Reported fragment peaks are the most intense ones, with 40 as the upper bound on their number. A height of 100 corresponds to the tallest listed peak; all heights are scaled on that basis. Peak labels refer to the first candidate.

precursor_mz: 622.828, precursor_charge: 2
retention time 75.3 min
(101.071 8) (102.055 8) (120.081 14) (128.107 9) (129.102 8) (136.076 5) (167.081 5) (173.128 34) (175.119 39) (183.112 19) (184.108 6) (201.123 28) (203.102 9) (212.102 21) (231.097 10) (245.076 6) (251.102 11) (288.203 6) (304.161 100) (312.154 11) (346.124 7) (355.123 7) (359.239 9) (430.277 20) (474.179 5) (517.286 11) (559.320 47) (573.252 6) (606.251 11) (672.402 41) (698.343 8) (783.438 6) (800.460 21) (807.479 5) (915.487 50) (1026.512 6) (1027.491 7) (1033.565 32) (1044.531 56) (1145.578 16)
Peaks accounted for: 101.07 -> Q immonium, 102.06 -> E immonium, 173.13 -> a2, 175.12 -> y1, 183.11 -> b2-18, 201.12 -> b2, 203.10 -> int TE-28, 231.10 -> int TE, 245.08 -> int ED, 288.20 -> y2, 312.15 -> b3-18, 346.12 -> int TED, 359.24 -> y3, 430.28 -> y4, 474.18 -> int TEDQ, 559.32 -> y5, 573.25 -> b5, 672.40 -> y6, 783.44 -> y7-17, 800.46 -> y7, 915.49 -> y8, 1026.51 -> y9-18, 1044.53 -> y9, 1145.58 -> y10
Peptide call: VTEDQIEAAIR [0.99]
Mods: none
Molecular formula: C52H89N15O20
Measured neutral mass: 1243.641 Da
Order not shown by the fragments: none

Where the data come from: The peptides come from proteins digested with trypsin. Recorded with HCD fragmentation (instrument: Orbitrap Exploris 480).